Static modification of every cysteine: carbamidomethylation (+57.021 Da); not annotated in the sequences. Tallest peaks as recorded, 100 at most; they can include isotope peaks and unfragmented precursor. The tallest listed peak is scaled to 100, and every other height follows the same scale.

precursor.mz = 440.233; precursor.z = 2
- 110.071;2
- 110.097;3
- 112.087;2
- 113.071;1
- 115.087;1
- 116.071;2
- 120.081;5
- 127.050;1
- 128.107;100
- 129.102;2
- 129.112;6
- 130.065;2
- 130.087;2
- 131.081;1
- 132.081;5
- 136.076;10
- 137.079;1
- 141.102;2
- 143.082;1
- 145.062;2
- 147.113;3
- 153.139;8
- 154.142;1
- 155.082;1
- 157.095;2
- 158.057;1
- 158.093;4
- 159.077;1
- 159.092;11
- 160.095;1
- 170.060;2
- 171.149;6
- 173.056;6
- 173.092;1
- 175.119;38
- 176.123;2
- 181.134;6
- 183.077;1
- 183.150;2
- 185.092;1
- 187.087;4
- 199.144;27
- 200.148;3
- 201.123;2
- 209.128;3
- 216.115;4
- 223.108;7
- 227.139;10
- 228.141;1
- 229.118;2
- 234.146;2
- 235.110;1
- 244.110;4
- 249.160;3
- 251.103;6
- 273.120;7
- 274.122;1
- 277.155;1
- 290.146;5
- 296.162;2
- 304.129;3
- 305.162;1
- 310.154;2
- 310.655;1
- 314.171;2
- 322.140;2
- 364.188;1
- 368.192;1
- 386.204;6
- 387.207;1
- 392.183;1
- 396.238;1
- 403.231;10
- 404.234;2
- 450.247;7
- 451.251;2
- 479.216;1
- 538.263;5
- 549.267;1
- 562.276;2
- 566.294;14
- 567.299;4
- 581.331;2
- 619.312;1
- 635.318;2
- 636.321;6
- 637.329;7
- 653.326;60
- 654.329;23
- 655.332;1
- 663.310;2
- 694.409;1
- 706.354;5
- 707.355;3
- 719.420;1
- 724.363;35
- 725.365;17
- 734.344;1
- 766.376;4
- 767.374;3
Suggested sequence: (+42.01)-LASYLDR [85%]
Chemical formula: C39H62N10O13
Share of listed intensity explained: 75%
Bonds covered: 6 of 6
Protein: Keratin, type I cytoskeletal 18 (KRT18, P05783)
Measured neutral mass: 878.451 Da
Order taken from the database: none
Peak annotations:
ion	m/z
y_1	175.119
y_2	290.146
y_3	403.231
y_4	566.294
y_5	653.326
y_6	724.363
b_2	227.139
b_3	314.171
y_1-NH3	158.093
y_2-NH3	273.120
y_3-NH3	386.204
y_4-NH3	549.267
y_5-H2O	635.318
y_6-H2O	706.354
b_2-H2O	209.128
b_3-H2O	296.162
a_1	128.107
a_2	199.144
internal AS-CO	131.081
internal AS	159.077
internal LD-CO	201.123
internal SY-CO	223.108
internal LD	229.118
internal YL-CO	249.160
internal SY	251.103
internal YL	277.155
internal ASY-H2O	304.129
internal ASY	322.140
internal SYL	364.188
internal YLD	392.183
internal SYLD	479.216
Imm-R-NH3	112.087
Imm-R	129.112
Imm-Y	136.076
Imm-Y iso1	137.079
y_1 iso1	176.123
a_2 iso1	200.148
b_2 iso1	228.141
y_2-NH3 iso1	274.122
y_3-NH3 iso1	387.207
y_3 iso1	404.234
y_4 iso1	567.299
y_5 iso1	654.329
y_5 iso2	655.332
y_6-H2O iso1	707.355
y_6 iso1	725.365

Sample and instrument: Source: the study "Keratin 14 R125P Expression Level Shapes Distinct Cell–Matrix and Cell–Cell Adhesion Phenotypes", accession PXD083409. The sample was obtained from Homo sapiens. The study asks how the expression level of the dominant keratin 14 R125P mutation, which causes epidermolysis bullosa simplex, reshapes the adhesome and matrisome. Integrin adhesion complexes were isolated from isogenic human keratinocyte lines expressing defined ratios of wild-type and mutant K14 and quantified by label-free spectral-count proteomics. Sample conditions: material: integrin adhesion complexes from keratinocytes; time: 72 h culture; extract: DTBP-crosslinked integrin adhesion complex isolation, in-gel trypsin digestion. The protease used was trypsin. Mass spectrometer used: Q Exactive HF.